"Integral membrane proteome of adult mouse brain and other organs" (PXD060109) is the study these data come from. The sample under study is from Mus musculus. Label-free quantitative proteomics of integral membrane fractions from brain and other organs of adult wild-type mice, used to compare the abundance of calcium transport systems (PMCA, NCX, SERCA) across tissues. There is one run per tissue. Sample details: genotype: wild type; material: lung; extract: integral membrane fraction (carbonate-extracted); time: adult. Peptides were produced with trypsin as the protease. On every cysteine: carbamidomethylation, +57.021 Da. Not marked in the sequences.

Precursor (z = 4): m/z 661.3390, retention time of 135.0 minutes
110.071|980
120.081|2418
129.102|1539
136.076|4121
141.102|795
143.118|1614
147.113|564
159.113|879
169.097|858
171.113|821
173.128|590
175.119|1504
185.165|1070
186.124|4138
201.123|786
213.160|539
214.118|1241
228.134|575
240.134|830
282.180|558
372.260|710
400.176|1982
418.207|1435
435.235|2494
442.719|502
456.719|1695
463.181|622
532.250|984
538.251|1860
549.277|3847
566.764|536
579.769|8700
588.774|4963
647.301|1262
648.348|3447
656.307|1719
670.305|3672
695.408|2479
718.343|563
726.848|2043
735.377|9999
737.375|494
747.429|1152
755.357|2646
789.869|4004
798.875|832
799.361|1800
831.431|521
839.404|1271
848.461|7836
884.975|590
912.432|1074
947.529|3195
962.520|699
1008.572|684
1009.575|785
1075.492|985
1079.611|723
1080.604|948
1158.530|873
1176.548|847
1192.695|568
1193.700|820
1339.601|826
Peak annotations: 110.071 -> imm. H; 120.081 -> imm. F; 136.076 -> imm. Y; 143.118 -> int IG-CO; 171.113 -> int IG; 173.128 -> int IS-CO; 175.119 -> y1; 185.165 -> int VI-CO; 201.123 -> int IS; 213.160 -> int VI; 400.176 -> b6²⁺; 418.207 -> y3-NH3; 435.235 -> y3; 456.719 -> b7²⁺; 532.250 -> y4-NH3; 538.251 -> b8²⁺; 549.277 -> y4; 579.769 -> b9-H2O²⁺; 588.774 -> b9²⁺; 648.348 -> y5; 670.305 -> b5; 726.848 -> b11²⁺; 735.377 -> y6; 755.357 -> b12²⁺; 789.869 -> b13-H2O²⁺; 798.875 -> b13²⁺; 831.431 -> y7-NH3; 839.404 -> b14-H2O²⁺; 848.461 -> y7; 912.432 -> b7; 947.529 -> y8; 1075.492 -> b8; 1158.530 -> b9-H2O; 1176.548 -> b9; 1339.601 -> b10
Assignment: RFDHNEIYTYIGSVVISVNPYR
P(correct): 99%
Other possibilities: n/a
Modifications: none; Molecular formula: C121H180N32O35; Calculated monoisotopic mass: 2641.3289 Da; Precursor mass error: -0.8 ppm; Bonds covered: 16 of 21; Species: Mus musculus
Another precursor seems to contribute: NVFDEAILAALEPPEPKK, 3+, precursor 661.03. Ions: 147.113 -> y1; 214.118 -> b2; 372.260 -> y3; 695.408 -> y6; 1008.572 -> y9; 1079.611 -> y10; 1192.695 -> y11